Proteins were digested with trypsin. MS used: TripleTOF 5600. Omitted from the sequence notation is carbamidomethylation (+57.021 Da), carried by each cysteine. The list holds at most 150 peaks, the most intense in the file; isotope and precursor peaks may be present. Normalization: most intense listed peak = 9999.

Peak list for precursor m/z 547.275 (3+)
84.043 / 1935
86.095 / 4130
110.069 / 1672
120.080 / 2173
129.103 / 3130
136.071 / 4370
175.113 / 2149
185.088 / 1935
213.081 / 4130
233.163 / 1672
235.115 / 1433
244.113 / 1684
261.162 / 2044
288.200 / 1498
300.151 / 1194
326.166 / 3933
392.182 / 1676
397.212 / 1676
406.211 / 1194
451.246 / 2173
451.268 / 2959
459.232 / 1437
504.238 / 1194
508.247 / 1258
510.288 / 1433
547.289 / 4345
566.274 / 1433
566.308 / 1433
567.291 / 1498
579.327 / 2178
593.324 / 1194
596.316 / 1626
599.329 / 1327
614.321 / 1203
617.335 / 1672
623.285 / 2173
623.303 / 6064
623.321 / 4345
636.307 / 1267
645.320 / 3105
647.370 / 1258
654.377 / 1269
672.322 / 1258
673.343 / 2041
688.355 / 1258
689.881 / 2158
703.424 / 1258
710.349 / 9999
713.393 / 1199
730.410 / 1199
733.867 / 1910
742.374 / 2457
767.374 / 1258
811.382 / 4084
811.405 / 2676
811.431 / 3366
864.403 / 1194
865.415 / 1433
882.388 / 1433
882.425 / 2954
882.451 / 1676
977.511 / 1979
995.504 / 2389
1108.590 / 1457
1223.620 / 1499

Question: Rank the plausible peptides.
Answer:
  GVYPDLLATSGDYLR, 0.99

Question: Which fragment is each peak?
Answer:
y2	288.20
y3	451.27
y5	623.32
y6	710.35
y7	811.41
y8	882.43
y9	995.50
y10	1108.59
y11	1223.62
y13++	742.37
b6	645.32
y8-H2O	864.40
y8-NH3	865.42
y9-H2O	977.51
y13-NH3++	733.87
b8-H2O	811.43
a2	129.10
internal-DYL	392.18
internal-PDLLA	510.29
immonium L/I	86.10